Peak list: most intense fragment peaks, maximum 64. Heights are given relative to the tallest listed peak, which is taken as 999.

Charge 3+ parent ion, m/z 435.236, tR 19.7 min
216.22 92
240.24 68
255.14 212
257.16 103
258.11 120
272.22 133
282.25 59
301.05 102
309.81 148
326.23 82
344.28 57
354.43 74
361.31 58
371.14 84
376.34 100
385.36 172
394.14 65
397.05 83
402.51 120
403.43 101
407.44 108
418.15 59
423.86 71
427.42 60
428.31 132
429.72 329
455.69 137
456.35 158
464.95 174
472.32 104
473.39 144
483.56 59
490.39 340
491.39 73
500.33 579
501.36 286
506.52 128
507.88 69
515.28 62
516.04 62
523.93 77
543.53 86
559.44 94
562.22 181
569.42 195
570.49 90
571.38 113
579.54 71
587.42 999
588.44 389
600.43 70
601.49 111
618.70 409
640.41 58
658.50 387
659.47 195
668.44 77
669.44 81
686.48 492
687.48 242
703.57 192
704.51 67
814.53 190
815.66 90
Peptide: DRIDSVKNTQK [99%]
PTMs: none
Molecular formula: C53H94N18O20
Theoretical neutral mass: 1302.6892 Da
Backbone bonds with an ion: 8 of 10
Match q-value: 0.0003
Neutral mass: 1302.686 Da
Stretches of unproven order: D1-R2, T9-Q10
Fragment ions:
| m/z | ion |
|---|---|
| 376.34 | y3 |
| 490.39 | y4 |
| 309.81 | y5^2 |
| 272.22 | b2 |
| 385.36 | b3 |
| 500.33 | b4 |
| 587.42 | b5 |
| 686.48 | b6 |
| 814.53 | b7 |
| 464.95 | b8^2 |
| 579.54 | b10^2 |
| 473.39 | y4-17 |
| 600.43 | y5-18 |
| 601.49 | y5-17 |
| 507.88 | y9-18^2 |
| 569.42 | b5-18 |
| 668.44 | b6-18 |
| 506.52 | b9-18^2 |
| 472.32 | y4-18 or a4 |
| 429.72 | prec-18^3 |
| 491.39 | y4 M+1 |
| 570.49 | b5-18 M+1 |
| 588.44 | b5 M+1 |
| 687.48 | b6 M+1 |
| 815.66 | b7 M+1 |

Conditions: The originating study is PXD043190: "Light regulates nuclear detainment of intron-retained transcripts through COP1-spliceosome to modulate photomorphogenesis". Taxonomy: Arabidopsis thaliana. Sample details: genotype: DCS4 overexpression (Flag tag); treatment: immunoprecipitation bait DCS4 (Flag tag). Peptides were generated by digestion with trypsin. The peptide ions were fragmented by HCD; the mass spectrometer was Orbitrap Fusion. Fragments were measured at unit resolution, so match them within 0.5 m/z.